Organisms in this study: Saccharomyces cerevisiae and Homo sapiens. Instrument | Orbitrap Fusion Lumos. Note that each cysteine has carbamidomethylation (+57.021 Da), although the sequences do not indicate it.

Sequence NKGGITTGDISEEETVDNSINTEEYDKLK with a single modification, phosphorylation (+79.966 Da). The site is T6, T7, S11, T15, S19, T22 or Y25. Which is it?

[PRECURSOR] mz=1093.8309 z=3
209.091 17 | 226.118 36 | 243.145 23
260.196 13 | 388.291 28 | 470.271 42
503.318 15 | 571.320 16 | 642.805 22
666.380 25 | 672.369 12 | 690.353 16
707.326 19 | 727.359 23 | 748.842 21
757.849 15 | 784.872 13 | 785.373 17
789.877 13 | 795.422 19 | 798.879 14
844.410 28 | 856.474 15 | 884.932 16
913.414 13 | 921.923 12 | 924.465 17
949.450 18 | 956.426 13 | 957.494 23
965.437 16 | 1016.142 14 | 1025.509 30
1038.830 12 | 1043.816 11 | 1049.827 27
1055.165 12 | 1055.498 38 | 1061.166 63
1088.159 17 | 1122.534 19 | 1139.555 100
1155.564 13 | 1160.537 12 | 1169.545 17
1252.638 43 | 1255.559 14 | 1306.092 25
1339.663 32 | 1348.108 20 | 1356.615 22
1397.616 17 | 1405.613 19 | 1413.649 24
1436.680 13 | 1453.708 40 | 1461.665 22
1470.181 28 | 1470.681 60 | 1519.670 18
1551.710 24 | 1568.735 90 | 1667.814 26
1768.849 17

Site assignment: S11 (NKGGITTGDIS(+79.97)EEETVDNSINTEEYDKLK). When tested against b7 at 672.369, b9 at 844.410 and b10 at 957.494, the placement at S11 holds and the placement at T7 does not. Looking at y15²⁺ at 884.932, y16²⁺ at 949.450 and y15 at 1768.849, the match is with S11, not with T15. b6 at 571.320, b9 at 844.410 and b10 at 957.494 will fit S11 but will not fit T6.

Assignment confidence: 99%
Peak identities: 260.20 [y2], 388.29 [y3], 503.32 [y4], 666.38 [y5], 795.42 [y6], 924.47 [y7], 1025.51 [y8], 1139.56 [y9], 1252.64 [y10], 1339.66 [y11], 1453.71 [y12], 727.36 [y12²⁺], 1568.74 [y13], 784.87 [y13²⁺], 1667.81 [y14], 1768.85 [y15], 884.93 [y15²⁺], 949.45 [y16²⁺], 1405.61 [y24²⁺], 243.15 [b2], 470.27 [b5], 571.32 [b6], 672.37 [b7], 844.41 [b9], 957.49 [b10], 1122.53 [y9-NH3], 1436.68 [y12-NH3], 1551.71 [y13-NH3], 1255.56 [y22-H3PO4²⁺], 1306.09 [y23-H3PO4²⁺], 1356.62 [y24-H3PO4²⁺], 1470.18 [y27-H3PO4²⁺], 226.12 [b2-NH3], 1155.56 [b12-H3PO4], 642.81 [b13-H3PO4²⁺], 1413.65 [b14-H3PO4], 707.33 [b14-H3PO4²⁺], 757.85 [b15-H3PO4²⁺], 921.92 [b18-H3PO4²⁺], 965.44 [b19-H3PO4²⁺], 1397.62 [b26-H3PO4²⁺], 1461.67 [b27-H3PO4²⁺], 1061.17 [parent-H3PO4³⁺], 1088.16 [parent-NH3³⁺], 785.37 [y13²⁺+i], 1470.68 [y27-H3PO4²⁺+i]